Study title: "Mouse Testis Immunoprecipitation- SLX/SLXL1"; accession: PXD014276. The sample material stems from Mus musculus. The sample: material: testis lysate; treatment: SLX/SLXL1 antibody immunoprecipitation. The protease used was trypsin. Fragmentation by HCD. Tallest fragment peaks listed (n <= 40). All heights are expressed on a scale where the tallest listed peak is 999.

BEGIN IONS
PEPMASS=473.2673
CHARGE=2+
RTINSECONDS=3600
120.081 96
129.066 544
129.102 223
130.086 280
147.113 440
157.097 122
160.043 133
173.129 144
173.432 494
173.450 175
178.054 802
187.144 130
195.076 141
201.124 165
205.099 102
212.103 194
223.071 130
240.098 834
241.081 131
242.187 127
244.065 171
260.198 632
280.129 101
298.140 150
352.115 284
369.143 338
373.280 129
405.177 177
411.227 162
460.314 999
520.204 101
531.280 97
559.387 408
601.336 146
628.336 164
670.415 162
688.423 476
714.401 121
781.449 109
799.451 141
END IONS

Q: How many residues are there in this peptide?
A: It has 8 residues.

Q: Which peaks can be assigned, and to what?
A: y1 at 147.113; y2 at 260.198; y3 at 373.280; y4 at 460.314; y5 at 559.387; y6 at 688.423; y1-H2O at 129.102; y1-NH3 at 130.086; y2-H2O at 242.187; y6-H2O at 670.415; y7-NH3 at 799.451; b2-H2O at 240.098; b2-NH3 at 241.081; b3-H2O at 369.143; internal SI-CO at 173.129; internal SI at 201.124

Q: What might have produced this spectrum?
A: EQEVSILK
Assignment confidence: 90%
Other candidates: EQEVTVLK 5%

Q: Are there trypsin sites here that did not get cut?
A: No missed sites.